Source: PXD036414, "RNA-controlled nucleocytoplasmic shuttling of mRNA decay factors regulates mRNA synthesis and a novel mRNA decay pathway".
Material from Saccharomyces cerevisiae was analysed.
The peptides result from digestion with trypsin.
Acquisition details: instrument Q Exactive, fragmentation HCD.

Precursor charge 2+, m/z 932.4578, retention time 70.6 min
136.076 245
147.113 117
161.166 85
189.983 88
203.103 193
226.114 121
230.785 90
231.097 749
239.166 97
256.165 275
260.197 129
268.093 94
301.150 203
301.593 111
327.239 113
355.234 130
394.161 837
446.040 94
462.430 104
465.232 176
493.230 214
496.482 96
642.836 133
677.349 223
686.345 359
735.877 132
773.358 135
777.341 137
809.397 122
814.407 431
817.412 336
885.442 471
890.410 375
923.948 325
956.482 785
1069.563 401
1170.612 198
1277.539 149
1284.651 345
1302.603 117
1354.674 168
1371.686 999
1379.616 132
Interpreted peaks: y1 +K at 147.113; y2 +L at 260.197; y6 at 677.349; y7 +H at 814.407; y8 +A at 885.442; y9 +A at 956.482; y10 +I at 1069.563; y11 +T at 1170.612; y12 +N at 1284.651; y12(2+) at 642.836; y13 +S at 1371.686; y13(2+) at 686.345; y14(2+) +V at 735.877; y15(2+) +Y at 817.412; b2 +TE at 231.097; b3 +Y at 394.161; b4 +V at 493.230; b12 at 1302.603; y13-NH3 at 1354.674; b7-H2O at 777.341; a2 at 203.103; a4 at 465.232; parent-NH3(2+) at 923.948; IAA internal at 256.165; VSN internal at 301.150; immonium Y at 136.076
First choice: TEYVSNTIAAHDNTSLK, almost certain, 99%
Modified residues: none
Monoisotopic mass: 1862.9010 Da
Precursor mass error: +0.0 ppm
Bonds covered: 13 of 16
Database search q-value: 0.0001
Protein: RNA polymerase II-associated protein 1 (PAF1, P38351)
Location: 121-137